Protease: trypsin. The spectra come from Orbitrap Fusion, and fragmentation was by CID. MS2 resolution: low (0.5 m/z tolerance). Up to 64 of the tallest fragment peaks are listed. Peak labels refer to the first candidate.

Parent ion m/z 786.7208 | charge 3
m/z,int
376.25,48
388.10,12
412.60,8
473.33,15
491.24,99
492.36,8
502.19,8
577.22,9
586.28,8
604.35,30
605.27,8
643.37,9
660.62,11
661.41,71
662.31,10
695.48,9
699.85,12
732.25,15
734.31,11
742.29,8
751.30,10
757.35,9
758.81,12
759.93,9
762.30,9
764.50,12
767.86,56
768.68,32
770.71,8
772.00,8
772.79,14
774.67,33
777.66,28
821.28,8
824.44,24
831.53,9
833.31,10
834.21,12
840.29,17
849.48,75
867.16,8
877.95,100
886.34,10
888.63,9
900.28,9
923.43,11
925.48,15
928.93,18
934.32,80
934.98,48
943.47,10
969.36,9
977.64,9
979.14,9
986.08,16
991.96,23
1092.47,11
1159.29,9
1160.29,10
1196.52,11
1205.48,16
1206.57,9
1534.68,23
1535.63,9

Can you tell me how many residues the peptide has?
20 residues in total.

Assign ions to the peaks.
376.25 is y1 | 491.24 is y2 | 604.35 is y3 | 661.41 is y4 | 824.44 is y5 | 577.22 is y8++ | 928.93 is y14++ | 986.08 is y15++ | 388.10 is b5 | 502.19 is b6 | 762.30 is b8 | 1092.47 is b11 | 1205.48 is b12 | 732.25 is b14++ | 1534.68 is b15 | 767.86 is b15++ | 849.48 is b16++ | 877.95 is b17++ | 934.32 is b18++ | 991.96 is b19++ | 473.33 is y2-H2O | 586.28 is y3-H2O | 643.37 is y4-H2O | 758.81 is b15-H2O++ | 925.48 is b18-H2O++ | 734.31 is a8 | 492.36 is y2 13C | 605.27 is y3 13C | 662.31 is y4 13C | 1206.57 is b12 13C | 1535.63 is b15 13C

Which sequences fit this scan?
SGSGVNPYC(cam)GLIEEAYGLDK(tmt), confident

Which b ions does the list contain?
b5, b6, b8, b11, b12, b14, b15, b16, b17, b18 and b19.

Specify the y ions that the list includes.
y1, y2, y3, y4, y5, y8, y14 and y15.

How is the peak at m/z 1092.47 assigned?
At m/z 1092.47: b11, corresponding to the first 11 residues (SGSGVNPYCGL), charge 1+.